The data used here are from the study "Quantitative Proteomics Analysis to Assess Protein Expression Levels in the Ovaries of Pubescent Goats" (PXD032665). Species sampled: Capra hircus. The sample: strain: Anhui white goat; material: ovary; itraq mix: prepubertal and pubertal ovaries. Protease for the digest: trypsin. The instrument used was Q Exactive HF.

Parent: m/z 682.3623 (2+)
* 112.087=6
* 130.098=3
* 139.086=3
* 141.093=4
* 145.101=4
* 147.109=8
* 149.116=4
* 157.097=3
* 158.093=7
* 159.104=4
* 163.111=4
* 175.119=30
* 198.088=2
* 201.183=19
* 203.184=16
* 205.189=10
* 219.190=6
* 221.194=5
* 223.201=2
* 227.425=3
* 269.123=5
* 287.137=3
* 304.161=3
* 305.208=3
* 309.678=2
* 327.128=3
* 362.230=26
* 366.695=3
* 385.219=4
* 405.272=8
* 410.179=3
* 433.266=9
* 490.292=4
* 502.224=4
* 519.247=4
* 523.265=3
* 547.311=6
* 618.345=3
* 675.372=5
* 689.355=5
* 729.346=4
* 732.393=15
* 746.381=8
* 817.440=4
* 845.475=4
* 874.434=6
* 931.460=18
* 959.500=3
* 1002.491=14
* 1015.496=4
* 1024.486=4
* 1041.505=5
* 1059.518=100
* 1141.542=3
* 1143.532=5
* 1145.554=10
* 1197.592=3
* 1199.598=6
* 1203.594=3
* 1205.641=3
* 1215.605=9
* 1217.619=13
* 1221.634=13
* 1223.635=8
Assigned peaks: 175.119 (y1), 304.161 (y2), 519.247 (y5), 689.355 (y7), 746.381 (y8), 874.434 (y10), 931.460 (y11), 1002.491 (y12), 362.230 (b1), 433.266 (b2), 490.292 (b3), 547.311 (b4), 618.345 (b5), 675.372 (b6), 732.393 (b7), 845.475 (b8), 158.093 (y1-NH3), 287.137 (y2-NH3), 502.224 (y5-NH3), 729.346 (y8-NH3), 405.272 (a2), 112.087 (imm(R-NH3))
Ranked matches:
#1 [iTRAQ8plex]-GAGGAGGLGGTER | 0.99
Modified residues: an iTRAQ 8-plex tag on the N-terminus; Formula: C48[13C]7H94N19[15N]O20; Share of listed intensity explained: 37%; Bonds covered: 10 of 12; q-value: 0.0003